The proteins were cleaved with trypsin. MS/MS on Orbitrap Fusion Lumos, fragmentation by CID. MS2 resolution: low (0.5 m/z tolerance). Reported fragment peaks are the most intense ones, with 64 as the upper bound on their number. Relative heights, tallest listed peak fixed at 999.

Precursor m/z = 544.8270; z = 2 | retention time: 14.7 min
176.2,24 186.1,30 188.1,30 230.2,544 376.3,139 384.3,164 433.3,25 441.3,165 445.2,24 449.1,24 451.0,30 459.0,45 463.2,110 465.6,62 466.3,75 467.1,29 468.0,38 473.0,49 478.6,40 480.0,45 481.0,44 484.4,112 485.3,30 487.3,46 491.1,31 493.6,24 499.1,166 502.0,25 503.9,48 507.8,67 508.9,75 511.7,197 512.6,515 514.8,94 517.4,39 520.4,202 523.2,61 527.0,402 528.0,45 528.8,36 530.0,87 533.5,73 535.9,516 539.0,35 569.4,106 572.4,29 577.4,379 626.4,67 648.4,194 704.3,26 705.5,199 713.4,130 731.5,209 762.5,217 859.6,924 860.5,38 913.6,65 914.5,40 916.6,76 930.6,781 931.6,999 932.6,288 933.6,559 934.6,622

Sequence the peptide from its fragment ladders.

With m/z 544.8270 and charge 2+, the precursor has a neutral mass of 1087.639 Da.

y series, C-terminal end first, starting from the mass of water plus a proton (19.018):
y1 376.3: +357.3 = K(+229.16)
y2 463.2: +86.9 = S
y3 520.4: +57.2 = G
y4 577.4: +57.0 = G
y5 648.4: +71.0 = A
y6 705.5: +57.1 = G
y7 762.5: +57.0 = G
End of the y ladder to MH+: 326.1 = P with the terminal +229.16

b ions read from the N-terminal end; the starting point is a proton (1.007):
b2 384.3: +383.3 = a gap that could be G + P, after taking off the terminal +229.16
b3 441.3: +57.0 = G
b 569.4: +128.1 = a gap that could be Q, or A + G
b 626.4: +57.0 = G
b 713.4: +87.0 = S
(MH+ - H2O) less the final b ion: 357.2 = K(+229.16)

Result: [+229.1629]-PGGAGGSK[+229.1629], 1087.639 Da (calculated).

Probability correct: 99%
Interpreted peaks:
ion	m/z
y1	376.3
y2	463.2
y3	520.4
y4	577.4
y5	648.4
y6	705.5
y7	762.5
b2	384.3
b3	441.3
b5	569.4
b6	626.4
b7	713.4
a4	484.4
precursor-H2O^2	535.9